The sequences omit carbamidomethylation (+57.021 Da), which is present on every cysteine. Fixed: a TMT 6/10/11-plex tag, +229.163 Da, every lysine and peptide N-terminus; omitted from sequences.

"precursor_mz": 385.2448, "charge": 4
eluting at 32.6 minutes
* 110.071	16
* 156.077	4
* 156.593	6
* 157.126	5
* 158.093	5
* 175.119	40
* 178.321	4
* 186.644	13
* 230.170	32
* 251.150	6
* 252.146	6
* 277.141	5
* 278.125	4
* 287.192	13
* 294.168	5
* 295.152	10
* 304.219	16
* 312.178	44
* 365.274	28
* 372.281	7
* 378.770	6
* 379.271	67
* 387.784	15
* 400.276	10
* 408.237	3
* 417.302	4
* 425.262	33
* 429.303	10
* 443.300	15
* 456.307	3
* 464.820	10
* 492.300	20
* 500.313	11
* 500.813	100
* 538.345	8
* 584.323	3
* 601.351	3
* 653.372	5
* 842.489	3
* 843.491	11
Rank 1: GIKQDLIHR [firm, 99%]
Molecular formula: C63[13C]8H122N18[15N]2O17; Calculated mass: 1536.9506 Da; Precursor mass error: -0.3 ppm; Share of listed intensity explained: 74%; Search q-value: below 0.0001; Organism: Homo sapiens; Precursor neutral mass: 1536.950 Da; Order not shown by the fragments: none
Fragment matches: 175.12 = y1 | 312.18 = y2 | 156.59 = y2²⁺ | 425.26 = y3 | 538.35 = y4 | 653.37 = y5 | 287.19 = b1 | 400.28 = b2 | 379.27 = b3²⁺ | 443.30 = b4²⁺ | 500.81 = b5²⁺ | 158.09 = y1-NH3 | 294.17 = y2-H2O | 295.15 = y2-NH3 | 408.24 = y3-NH3 | 492.30 = b5-NH3²⁺ | 372.28 = a2 | 251.15 = int(IH) | 601.35 = int(KQD) | 110.07 = immonium H | 230.17 = intact tag

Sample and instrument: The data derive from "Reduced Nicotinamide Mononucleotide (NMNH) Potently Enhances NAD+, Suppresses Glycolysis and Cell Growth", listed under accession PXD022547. This one is from Homo sapiens. Sample details: material: cultured cells. The protease here was trypsin. How were the spectra acquired? On Orbitrap Fusion Lumos, using HCD.